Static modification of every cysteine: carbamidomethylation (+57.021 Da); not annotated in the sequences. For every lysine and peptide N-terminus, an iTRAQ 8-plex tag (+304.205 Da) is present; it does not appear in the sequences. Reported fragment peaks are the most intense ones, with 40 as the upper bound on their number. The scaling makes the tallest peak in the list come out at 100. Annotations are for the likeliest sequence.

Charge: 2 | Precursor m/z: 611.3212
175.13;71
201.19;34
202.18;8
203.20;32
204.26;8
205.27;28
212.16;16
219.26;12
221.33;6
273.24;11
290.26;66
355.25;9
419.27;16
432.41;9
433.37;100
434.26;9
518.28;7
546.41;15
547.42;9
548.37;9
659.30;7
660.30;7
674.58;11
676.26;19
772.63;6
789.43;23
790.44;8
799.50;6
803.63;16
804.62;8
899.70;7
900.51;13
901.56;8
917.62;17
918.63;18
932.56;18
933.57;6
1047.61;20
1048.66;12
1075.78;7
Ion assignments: y1 175.13 | y2-NH3 273.24 | y2 290.26 | y3 419.27 | b1 433.37 | b1 13C 434.26 | b2 546.41 | y4 548.37 | y5-NH3 659.30 | b3 674.58 | y5 676.26 | y6 789.43 | y6 13C 790.44 | b4 803.63 | b4 13C 804.62 | b5 932.56 | b5 13C 933.57 | b6 1047.61 | b6 13C 1048.66
Potential peptides:
  QLQEEDR - 99%
Mods: only the fixed ones
Molecular formula: C43[13C]7H84N15[15N]O19
Precursor mass error: -2.1 ppm
Bond coverage: 6 of 6
Protein: Calcium uniporter protein (Mcu, A6K3V1)
Location: 113-119
Order not fixed by the main ion series: none

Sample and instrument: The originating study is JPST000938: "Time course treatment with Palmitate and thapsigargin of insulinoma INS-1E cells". Origin (species): Rattus rattus. The sample: material: INS-1E insulinoma cells; strain: INS-1E. Protein cleavage by trypsin. Acquisition details: instrument LTQ Orbitrap Velos, fragmentation CID. Low-resolution MS/MS; allow 0.5 m/z on fragment masses.